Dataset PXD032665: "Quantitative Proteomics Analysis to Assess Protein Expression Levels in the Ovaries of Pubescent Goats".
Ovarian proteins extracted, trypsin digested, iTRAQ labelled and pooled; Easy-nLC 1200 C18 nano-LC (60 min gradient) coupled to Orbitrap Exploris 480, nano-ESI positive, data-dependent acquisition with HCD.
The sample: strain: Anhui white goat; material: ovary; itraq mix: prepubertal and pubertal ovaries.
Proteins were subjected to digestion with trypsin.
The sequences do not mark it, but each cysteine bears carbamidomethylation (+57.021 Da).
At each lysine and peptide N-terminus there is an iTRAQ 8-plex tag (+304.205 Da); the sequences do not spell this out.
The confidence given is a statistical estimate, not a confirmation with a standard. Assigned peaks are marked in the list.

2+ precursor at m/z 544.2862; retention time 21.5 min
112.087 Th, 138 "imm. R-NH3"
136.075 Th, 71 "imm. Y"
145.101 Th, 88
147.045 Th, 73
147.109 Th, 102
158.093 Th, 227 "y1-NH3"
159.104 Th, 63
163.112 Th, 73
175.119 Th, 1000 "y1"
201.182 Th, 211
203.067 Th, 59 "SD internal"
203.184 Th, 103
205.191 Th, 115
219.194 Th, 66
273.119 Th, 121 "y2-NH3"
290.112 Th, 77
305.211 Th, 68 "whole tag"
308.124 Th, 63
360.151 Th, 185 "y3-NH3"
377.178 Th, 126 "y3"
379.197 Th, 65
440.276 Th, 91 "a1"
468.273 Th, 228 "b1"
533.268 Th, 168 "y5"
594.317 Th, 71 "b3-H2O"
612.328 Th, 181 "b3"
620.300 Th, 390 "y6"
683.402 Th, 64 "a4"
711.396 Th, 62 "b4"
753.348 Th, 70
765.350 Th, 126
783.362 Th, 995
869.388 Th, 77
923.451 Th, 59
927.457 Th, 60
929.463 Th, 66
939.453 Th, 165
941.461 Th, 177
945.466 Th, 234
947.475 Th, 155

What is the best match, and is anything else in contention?
#1 YSGVSDR - 0.95

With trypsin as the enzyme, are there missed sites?
Missed sites: 0.